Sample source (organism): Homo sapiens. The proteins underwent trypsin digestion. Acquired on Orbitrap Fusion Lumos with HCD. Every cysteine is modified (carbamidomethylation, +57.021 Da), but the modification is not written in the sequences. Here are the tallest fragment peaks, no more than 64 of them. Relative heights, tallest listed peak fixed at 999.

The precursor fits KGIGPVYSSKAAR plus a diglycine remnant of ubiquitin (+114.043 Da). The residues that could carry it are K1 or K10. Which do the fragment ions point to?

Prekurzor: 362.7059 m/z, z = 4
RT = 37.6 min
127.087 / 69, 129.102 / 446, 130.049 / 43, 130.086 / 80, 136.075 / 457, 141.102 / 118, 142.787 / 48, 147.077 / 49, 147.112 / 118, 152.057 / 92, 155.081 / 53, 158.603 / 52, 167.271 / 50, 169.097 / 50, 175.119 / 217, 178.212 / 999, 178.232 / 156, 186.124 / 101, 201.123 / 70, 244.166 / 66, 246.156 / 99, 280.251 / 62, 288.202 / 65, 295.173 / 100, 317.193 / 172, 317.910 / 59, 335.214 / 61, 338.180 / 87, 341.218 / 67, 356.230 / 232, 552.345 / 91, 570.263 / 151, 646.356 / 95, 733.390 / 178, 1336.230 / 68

The position is K10, as in KGIGPVYSSK(gg)AAR. A fit to b2+ at 186.124, b4+ at 356.230 and y6+ at 733.390 is obtained with K10 and not with K1.

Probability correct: 0.99
Assignments: 136.075 = imm(Y); 141.102 = b3-H2O++; 169.097 = b2-NH3+; 175.119 = y1+; 186.124 = b2+; 246.156 = y2+; 317.193 = y3+; 356.230 = b4+; 552.345 = b6+; 646.356 = y5+; 733.390 = y6+